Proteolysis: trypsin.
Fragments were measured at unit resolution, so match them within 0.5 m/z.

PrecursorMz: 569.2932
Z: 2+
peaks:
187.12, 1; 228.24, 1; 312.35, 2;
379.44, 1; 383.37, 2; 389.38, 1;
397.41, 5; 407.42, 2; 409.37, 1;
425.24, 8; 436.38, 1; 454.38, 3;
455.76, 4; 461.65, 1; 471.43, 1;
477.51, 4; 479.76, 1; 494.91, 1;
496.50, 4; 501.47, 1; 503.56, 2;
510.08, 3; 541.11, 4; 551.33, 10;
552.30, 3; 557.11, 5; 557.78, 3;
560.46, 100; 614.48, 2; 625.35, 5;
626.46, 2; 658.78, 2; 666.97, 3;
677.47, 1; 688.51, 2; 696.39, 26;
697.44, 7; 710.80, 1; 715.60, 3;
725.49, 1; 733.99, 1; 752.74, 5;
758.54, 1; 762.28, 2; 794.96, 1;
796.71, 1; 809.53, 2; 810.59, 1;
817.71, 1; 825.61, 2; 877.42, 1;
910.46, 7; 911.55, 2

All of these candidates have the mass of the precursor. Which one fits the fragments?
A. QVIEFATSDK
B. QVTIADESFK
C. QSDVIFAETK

B - QVTIADESFK. Matched ions (b and y): 4 for A, 7 for B and 1 for C.

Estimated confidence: secure
Fragment matches: b3-NH3 = 312.35; b4-NH3 = 425.24; y8(2+) = 455.76; prec-H2O(2+) = 560.46; y5 = 625.35; y5 M+1 = 626.46; y6 = 696.39; y6 M+1 = 697.44; y8 = 910.46; y8 M+1 = 911.55